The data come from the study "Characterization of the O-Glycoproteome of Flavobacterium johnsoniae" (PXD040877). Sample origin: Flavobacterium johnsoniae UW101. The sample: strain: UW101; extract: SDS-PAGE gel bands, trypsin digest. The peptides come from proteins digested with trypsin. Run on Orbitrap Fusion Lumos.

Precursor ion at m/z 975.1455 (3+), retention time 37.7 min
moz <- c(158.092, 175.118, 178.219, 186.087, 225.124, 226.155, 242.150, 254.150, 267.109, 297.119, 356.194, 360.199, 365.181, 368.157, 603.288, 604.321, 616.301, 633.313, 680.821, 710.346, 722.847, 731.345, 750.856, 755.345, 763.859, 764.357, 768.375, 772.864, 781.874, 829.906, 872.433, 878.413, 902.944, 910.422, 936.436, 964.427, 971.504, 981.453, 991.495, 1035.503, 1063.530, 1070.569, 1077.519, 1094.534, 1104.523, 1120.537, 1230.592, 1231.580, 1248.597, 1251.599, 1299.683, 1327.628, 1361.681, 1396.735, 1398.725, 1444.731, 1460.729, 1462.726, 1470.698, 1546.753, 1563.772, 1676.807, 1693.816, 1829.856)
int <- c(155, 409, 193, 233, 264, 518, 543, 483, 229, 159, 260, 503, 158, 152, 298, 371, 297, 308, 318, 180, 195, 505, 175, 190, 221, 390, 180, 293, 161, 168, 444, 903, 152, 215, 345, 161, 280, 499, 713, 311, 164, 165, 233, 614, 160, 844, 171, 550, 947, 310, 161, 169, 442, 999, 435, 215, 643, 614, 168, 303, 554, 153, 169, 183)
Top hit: (+26.02)-NLQNHYNAIHETTIQELFQQDNAR
Assignment confidence: fairly confident
Theoretical neutral mass: 2922.4009 Da | Mass error: +4.7 ppm | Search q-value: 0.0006 | Protein match: Glucose-6-phosphate isomerase (pgi, A5FLZ7) | Species: Flavobacterium johnsoniae | Neutral mass: 2922.415 Da | Stretches of unproven order: N1-L2, Q3-H5, Y6-N7, Q20-D21, N22-A23
Assignments:
175.12: y1
360.20: y3
603.29: y5
731.35: y6
878.41: y7
991.50: y8
1120.54: y9
1248.60: y10
1361.68: y11
1462.73: y12
1563.77: y13
1829.86: y15
254.15: b2
633.31: b5
910.42: b7
981.45: b8
1094.53: b9
1231.58: b10
616.30: b10 2+
680.82: b11 2+
781.87: b13 2+
158.09: y1-NH3
1230.59: y10-H2O
1444.73: y12-H2O
1546.75: y13-NH3
365.18: b3-NH3
964.43: b8-NH3
1077.52: b9-NH3
772.86: b13-H2O 2+
829.91: b14-NH3 2+
226.16: a2
186.09: int(NA)
242.15: int(LQ)
267.11: int(HE)
356.19: int(LQN)
368.16: int(HET)